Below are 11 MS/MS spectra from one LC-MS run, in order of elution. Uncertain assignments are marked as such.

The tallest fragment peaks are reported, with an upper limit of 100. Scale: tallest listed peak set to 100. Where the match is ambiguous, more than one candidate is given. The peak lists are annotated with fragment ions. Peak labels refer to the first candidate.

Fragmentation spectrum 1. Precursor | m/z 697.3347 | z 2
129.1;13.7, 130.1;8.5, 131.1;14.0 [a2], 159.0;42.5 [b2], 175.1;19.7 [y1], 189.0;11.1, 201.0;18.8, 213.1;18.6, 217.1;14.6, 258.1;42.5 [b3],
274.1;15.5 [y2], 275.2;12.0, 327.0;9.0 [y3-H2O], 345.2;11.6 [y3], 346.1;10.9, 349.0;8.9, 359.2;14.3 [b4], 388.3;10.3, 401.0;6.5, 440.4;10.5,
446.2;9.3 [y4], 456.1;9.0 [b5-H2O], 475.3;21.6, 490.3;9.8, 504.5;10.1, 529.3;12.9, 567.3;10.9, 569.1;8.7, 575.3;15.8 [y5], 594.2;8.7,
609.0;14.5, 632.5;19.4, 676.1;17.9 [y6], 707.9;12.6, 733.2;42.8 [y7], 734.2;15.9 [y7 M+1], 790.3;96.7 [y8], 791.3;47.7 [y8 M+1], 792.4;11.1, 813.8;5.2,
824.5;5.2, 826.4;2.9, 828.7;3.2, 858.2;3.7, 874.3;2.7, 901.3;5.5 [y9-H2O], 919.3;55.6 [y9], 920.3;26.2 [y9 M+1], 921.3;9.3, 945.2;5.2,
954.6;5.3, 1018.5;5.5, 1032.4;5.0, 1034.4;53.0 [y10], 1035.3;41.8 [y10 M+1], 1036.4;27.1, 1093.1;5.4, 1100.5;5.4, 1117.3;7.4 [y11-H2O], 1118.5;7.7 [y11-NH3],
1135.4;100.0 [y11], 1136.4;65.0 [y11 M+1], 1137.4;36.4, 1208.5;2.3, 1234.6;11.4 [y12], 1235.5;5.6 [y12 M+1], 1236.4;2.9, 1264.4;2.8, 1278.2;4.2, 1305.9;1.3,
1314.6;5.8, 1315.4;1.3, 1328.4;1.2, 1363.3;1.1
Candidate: SAVTDEGGTETAVR selected as M+1, probability 99%
Precursor neutral mass: 1392.655 Da (M+1 peak); Order taken from the database: S1-A2

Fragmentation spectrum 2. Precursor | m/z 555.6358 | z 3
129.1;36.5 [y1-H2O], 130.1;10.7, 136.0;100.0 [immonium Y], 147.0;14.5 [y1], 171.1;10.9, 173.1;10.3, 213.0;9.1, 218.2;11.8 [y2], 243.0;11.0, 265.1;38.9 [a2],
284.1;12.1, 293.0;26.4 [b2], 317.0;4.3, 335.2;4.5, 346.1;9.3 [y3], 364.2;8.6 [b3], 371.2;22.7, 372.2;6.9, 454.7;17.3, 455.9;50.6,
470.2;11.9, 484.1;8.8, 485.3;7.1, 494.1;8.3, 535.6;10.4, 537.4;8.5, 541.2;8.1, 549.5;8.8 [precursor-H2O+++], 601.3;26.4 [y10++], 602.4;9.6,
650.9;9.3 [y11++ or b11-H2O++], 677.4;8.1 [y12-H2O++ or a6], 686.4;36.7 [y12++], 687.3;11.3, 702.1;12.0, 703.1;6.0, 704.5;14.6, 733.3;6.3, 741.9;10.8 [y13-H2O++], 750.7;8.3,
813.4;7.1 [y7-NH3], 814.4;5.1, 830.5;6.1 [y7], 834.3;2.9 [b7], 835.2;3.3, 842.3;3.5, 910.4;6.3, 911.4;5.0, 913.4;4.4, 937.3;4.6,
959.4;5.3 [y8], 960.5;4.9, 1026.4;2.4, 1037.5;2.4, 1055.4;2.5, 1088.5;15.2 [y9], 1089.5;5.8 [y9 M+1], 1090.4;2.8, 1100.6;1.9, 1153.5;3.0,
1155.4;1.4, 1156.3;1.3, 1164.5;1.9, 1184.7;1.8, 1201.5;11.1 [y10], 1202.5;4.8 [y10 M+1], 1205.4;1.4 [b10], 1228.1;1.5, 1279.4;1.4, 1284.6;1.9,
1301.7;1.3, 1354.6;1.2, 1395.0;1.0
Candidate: YEAVLEENKELKAK selected as M+1, probability 99%
Precursor neutral mass: 1663.886 Da (M+1 peak); Order taken from the database: Y1-E2, N8-E10

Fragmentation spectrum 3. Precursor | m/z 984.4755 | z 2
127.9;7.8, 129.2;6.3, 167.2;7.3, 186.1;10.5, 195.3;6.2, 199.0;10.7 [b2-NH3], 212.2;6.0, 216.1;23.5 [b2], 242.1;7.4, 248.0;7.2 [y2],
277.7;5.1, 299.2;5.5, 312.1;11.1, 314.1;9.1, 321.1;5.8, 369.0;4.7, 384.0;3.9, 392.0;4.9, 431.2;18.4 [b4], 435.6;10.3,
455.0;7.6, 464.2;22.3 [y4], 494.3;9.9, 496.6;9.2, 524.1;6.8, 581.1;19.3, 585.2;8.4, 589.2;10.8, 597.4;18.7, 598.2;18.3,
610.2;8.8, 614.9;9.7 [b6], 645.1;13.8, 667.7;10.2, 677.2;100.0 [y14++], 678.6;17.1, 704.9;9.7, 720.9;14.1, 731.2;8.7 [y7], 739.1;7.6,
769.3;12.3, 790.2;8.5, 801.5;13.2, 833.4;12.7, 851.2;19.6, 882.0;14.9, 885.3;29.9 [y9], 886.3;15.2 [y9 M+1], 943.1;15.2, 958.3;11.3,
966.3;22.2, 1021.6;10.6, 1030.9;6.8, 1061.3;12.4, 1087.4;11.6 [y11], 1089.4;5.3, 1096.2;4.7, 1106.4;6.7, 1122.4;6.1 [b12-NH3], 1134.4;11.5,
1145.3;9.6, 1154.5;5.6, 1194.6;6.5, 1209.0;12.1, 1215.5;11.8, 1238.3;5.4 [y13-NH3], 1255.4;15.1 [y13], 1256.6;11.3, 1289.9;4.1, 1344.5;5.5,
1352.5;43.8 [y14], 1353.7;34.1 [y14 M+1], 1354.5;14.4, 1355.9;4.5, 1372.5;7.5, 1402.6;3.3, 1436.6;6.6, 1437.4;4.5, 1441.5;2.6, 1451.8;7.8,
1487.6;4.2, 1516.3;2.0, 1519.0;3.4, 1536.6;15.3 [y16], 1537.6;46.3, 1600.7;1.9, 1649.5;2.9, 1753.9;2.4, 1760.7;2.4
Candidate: TNTNPSPPASDGPPAVSETK selected as M+1, probability 90%
Precursor neutral mass: 1966.936 Da (M+1 peak); Order taken from the database: T1-N2, T3-N4, P5-S6, P8-A9, S10-D11, G12-P13, P14-V16, S17-E18, T19-K20

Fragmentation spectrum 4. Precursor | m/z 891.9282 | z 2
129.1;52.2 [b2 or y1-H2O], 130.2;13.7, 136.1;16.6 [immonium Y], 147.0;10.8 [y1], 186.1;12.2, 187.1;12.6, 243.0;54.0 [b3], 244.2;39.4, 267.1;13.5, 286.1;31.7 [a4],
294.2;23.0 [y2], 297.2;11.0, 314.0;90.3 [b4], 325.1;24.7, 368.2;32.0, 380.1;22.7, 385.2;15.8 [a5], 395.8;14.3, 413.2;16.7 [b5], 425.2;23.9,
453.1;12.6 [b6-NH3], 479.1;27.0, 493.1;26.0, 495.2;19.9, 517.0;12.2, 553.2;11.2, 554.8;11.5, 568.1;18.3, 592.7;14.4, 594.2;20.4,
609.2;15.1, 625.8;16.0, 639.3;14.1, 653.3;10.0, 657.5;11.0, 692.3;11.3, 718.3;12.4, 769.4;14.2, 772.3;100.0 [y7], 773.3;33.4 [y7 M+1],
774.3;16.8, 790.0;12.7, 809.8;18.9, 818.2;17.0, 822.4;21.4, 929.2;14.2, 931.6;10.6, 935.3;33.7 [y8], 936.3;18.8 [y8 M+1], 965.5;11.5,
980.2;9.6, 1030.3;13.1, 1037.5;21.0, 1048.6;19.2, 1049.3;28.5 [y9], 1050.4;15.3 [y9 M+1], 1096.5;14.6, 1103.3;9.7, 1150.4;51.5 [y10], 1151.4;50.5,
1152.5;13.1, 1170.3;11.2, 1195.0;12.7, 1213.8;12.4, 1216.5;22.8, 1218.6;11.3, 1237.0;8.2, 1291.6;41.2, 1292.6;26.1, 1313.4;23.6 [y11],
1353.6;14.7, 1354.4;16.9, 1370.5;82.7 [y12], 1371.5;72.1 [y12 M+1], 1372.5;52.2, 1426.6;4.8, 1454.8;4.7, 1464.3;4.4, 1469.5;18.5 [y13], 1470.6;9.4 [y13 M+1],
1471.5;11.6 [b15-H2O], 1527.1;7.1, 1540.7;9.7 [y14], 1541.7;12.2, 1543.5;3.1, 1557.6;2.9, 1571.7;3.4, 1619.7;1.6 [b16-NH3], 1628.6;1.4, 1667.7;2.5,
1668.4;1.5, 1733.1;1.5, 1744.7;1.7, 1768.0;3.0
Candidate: GANAVGYTNYPD[Dehydrated]NAVFK, probability 80%; something unlisted, probability 20%
Precursor neutral mass: 1781.842 Da

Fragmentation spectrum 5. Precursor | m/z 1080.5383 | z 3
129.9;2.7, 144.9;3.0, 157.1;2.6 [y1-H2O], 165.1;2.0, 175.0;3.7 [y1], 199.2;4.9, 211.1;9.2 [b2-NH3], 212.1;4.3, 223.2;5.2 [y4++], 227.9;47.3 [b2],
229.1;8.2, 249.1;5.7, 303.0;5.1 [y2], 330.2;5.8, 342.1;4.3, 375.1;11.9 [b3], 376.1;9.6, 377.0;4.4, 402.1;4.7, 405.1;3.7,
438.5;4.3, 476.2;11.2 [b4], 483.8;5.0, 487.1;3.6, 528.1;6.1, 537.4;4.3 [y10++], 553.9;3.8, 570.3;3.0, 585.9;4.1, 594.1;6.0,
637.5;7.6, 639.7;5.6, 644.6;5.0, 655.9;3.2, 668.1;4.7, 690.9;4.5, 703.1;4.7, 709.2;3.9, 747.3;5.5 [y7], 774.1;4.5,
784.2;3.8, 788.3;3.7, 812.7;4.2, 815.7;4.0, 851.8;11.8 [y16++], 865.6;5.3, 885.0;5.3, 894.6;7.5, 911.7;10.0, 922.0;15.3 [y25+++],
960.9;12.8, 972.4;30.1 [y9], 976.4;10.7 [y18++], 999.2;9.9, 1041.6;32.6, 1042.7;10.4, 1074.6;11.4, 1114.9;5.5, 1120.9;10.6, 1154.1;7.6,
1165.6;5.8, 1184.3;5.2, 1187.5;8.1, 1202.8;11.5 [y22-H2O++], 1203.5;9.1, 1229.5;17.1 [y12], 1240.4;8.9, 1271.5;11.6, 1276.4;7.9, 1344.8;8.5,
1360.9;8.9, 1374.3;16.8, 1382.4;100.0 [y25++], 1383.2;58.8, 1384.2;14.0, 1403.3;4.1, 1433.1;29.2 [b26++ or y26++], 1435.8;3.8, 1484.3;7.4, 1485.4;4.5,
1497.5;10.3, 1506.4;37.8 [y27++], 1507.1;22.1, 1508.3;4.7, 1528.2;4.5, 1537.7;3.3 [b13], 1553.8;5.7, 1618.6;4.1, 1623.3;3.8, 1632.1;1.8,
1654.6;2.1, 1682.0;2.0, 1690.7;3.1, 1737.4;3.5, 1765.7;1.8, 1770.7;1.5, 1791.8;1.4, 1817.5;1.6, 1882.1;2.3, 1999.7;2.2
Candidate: VQFTPDEEVLEHITDKQGVTPQSNTAAQR selected as M+1, probability 98%
Precursor neutral mass: 3238.593 Da (M+1 peak); Order taken from the database: V1-Q2, P5-E11, H12-I13, T14-Q17, G18-V19, P21-Q22, S23-T25

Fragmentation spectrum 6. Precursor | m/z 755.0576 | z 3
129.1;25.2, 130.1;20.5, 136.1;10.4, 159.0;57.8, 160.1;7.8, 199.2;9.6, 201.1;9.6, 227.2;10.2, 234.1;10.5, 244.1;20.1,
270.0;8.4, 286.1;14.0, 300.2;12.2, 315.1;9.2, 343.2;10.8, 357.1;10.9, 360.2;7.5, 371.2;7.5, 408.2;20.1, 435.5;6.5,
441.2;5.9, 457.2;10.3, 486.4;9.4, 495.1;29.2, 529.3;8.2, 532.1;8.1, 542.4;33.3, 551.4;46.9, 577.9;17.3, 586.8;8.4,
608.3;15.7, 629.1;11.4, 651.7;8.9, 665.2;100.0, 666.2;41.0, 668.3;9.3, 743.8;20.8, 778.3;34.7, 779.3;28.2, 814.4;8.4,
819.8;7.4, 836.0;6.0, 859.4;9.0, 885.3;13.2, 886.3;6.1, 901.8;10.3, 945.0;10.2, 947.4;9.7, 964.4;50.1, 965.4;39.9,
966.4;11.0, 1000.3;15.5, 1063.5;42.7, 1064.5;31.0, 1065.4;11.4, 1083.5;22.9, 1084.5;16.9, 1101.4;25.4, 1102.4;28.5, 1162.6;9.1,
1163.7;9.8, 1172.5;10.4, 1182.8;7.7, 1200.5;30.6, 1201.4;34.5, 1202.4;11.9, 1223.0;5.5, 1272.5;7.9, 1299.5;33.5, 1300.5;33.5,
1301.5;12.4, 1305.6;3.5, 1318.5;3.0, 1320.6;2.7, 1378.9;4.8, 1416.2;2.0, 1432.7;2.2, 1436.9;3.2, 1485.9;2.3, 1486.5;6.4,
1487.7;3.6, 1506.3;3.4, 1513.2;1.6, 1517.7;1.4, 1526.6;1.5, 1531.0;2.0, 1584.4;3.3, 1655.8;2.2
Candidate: unidentified
Precursor neutral mass: 2262.151 Da

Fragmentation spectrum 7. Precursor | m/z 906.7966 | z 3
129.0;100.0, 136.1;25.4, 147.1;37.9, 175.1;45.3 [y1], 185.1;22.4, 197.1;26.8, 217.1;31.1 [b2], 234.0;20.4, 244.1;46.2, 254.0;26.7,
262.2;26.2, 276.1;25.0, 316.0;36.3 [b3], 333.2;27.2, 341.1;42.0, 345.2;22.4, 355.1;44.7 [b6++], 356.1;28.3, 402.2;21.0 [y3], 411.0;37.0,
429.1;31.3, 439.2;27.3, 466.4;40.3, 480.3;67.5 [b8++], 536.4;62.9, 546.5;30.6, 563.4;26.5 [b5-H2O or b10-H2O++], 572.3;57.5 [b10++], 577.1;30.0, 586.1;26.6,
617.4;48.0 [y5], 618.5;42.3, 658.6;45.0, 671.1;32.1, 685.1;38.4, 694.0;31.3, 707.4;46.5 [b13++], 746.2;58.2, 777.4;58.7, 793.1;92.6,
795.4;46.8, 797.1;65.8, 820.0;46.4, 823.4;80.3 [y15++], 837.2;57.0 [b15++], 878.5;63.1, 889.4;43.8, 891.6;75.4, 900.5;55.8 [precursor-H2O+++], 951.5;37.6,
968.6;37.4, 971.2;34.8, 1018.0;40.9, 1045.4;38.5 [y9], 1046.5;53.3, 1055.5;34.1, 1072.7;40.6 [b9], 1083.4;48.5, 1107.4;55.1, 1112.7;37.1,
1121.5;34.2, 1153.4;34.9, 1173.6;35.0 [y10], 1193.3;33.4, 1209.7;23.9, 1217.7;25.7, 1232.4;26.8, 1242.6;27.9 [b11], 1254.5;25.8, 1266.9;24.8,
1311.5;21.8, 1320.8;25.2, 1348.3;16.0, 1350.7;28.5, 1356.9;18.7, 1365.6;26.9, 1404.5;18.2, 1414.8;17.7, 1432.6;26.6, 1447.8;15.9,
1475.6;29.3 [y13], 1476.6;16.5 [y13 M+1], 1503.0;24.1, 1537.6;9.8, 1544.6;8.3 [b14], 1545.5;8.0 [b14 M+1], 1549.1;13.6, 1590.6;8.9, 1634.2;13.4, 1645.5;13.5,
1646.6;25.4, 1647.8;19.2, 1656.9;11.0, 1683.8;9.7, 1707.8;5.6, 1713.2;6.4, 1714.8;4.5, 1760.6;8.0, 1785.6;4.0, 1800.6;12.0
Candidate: SEVQHQLHIAVGNMQDSILSQVQR selected as M+1, probability 90%; SEVQHQLHIAVGN[Deamidated]MQDSILSQVQR, probability 5%
A deamidated peptide is hard to tell from a heavier isotope of the unmodified one.
Precursor neutral mass: 2717.368 Da (M+1 peak); Order taken from the database: S1-E2, Q4-Q6, L7-H8, G12-N13, D16-L19, S20-Q21, V22-Q23

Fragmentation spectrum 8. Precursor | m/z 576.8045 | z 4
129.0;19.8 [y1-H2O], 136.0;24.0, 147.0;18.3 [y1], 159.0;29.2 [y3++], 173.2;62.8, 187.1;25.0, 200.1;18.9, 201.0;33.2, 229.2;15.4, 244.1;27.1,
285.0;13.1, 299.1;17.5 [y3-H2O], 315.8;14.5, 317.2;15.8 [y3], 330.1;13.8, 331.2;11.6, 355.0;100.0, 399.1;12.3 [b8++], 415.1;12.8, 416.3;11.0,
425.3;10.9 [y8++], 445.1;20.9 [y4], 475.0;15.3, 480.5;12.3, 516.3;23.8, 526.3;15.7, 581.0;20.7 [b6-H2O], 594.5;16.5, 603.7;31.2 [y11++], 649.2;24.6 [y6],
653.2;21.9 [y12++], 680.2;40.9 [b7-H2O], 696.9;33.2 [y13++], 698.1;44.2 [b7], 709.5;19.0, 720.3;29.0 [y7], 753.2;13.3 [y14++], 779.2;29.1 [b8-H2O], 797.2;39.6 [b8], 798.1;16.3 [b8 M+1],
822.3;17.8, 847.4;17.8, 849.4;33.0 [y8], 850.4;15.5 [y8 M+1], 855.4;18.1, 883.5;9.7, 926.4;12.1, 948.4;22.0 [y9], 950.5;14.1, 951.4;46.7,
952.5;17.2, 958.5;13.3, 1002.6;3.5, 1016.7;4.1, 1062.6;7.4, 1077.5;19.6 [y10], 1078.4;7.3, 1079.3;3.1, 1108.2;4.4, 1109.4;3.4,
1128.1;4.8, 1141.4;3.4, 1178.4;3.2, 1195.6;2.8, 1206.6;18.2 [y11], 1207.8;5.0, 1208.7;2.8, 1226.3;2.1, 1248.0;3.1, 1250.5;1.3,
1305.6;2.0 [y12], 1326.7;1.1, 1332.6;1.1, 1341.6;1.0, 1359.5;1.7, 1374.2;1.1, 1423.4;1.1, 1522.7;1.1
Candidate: ESTHSGVVLSVEEVEAGFKGLK selected as M+2, probability 99%
Precursor neutral mass: 2303.189 Da (M+2 peak); Order taken from the database: E1-V7, G17-F18, G20-L21

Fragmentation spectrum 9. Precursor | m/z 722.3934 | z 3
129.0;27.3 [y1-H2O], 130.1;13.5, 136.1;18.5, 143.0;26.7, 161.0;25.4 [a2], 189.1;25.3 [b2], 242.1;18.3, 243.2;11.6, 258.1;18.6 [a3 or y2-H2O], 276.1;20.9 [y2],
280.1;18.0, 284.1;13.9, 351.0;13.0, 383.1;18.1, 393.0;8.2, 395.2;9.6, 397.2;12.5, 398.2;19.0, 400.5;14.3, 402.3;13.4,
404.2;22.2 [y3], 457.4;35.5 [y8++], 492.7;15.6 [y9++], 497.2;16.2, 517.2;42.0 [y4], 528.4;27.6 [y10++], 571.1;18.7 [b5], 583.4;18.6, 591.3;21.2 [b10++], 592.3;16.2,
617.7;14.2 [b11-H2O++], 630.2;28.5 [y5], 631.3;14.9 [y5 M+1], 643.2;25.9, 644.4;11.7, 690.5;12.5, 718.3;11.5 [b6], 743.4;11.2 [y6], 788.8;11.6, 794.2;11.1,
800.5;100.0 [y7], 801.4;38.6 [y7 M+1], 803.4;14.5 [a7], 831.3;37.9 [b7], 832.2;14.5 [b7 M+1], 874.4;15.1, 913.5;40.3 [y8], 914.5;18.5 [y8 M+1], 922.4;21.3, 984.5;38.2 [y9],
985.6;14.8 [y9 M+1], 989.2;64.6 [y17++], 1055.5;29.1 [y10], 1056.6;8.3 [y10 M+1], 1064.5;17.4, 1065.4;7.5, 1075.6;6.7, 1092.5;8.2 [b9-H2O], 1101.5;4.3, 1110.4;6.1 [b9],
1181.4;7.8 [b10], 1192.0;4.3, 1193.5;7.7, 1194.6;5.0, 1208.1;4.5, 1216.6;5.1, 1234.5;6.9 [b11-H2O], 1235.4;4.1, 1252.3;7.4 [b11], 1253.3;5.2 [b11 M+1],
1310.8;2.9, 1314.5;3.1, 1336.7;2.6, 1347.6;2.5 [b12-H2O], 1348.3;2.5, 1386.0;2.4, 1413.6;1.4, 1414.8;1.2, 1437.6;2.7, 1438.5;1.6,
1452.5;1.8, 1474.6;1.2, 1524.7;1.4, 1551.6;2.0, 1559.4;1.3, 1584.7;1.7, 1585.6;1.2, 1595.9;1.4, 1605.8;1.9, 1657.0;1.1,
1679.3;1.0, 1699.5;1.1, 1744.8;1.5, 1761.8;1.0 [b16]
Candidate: STPREFLC[Trioxidation]QAALGLILKEK, probability 90%
Mass error: +1.0 ppm; Precursor neutral mass: 2164.158 Da; Order taken from the database: S1-T2, P3-E5, C8-Q9, E18-K19

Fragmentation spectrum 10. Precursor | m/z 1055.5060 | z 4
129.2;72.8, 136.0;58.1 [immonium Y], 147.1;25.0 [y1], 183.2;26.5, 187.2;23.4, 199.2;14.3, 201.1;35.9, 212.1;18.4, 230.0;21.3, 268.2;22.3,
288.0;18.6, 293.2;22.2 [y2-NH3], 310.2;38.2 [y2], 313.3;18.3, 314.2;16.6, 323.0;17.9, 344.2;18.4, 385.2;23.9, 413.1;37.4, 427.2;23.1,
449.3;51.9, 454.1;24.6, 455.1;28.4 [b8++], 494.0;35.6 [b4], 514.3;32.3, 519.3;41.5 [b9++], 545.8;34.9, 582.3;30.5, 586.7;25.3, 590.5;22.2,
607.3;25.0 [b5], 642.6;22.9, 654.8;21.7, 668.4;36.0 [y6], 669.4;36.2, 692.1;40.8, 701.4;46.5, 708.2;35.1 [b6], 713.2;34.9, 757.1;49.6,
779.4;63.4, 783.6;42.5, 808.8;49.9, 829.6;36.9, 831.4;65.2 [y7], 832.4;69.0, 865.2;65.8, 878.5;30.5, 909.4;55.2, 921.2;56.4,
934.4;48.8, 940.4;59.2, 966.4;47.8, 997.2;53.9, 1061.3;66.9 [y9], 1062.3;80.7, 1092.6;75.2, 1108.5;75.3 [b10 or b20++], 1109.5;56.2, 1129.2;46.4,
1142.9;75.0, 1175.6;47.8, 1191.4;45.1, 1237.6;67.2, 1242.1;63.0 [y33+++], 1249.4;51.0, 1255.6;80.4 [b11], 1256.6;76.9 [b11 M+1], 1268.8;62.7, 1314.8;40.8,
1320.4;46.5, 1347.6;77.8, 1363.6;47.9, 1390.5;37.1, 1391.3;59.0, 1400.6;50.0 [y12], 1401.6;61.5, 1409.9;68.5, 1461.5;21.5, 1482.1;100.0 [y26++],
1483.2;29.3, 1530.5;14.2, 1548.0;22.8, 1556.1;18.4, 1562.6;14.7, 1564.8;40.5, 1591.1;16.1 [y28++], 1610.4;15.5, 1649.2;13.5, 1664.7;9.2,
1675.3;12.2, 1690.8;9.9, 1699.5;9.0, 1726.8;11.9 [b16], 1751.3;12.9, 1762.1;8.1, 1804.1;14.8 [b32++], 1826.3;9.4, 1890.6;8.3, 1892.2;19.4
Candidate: KYSDLTSLEAFPSSSIYPTKDEENNPLETEYGLSTYK selected as M+2, probability 75%; KYSDLTSLEAFPSSSIYPTKDEENN[Deamidated]PLETEYGLSTYK selected as M+1, probability 5%; something unlisted, probability 20%
A deamidated peptide is hard to tell from a heavier isotope of the unmodified one.
Precursor neutral mass: 4217.995 Da (M+2 peak)

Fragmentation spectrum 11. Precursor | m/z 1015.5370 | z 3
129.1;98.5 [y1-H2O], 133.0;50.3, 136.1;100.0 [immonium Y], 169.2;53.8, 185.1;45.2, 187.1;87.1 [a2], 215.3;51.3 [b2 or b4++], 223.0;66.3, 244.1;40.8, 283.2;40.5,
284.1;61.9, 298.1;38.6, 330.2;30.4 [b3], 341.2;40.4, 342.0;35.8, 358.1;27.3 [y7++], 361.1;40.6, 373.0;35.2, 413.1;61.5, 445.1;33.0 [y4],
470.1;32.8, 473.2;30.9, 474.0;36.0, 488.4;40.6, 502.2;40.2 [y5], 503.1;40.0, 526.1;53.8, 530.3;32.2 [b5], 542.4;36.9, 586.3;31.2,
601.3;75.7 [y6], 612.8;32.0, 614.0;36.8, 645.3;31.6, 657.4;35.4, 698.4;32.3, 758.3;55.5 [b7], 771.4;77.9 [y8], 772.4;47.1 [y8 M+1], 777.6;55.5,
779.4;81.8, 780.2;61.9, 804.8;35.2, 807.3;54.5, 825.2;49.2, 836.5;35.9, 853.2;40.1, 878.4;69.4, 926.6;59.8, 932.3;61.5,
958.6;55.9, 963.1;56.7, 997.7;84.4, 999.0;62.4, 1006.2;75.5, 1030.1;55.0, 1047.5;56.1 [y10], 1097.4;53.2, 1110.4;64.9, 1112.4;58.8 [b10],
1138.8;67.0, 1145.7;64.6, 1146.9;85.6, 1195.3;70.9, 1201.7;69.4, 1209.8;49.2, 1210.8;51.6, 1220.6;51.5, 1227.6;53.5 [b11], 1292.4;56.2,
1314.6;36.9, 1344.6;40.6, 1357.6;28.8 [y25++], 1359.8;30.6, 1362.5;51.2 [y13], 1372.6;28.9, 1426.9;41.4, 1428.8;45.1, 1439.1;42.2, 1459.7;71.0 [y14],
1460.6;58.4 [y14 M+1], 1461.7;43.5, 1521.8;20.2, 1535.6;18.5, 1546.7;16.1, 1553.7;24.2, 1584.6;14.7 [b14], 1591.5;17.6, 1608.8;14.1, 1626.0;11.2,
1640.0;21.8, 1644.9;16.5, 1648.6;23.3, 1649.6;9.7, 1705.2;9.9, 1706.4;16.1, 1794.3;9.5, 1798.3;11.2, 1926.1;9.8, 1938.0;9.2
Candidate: TLDVTVEKPEDPLFPADELYGIVGANLK selected as M+1, probability 99%
Precursor neutral mass: 3043.589 Da (M+1 peak); Order taken from the database: T1-D3, V4-T5, V6-E7, K8-E10, P12-F14, A16-E18, L19-Y20, A25-K28

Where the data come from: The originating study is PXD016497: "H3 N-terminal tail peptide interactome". Sample from Xenopus laevis. Recorded for this sample: material: egg extract; extract: biotinylated H3.3 N-terminal tail peptide pull-down, streptavidin beads. Protease used: trypsin. Which instrument and fragmentation? Orbitrap Fusion and HCD. Fragment m/z values are accurate only to about 0.5.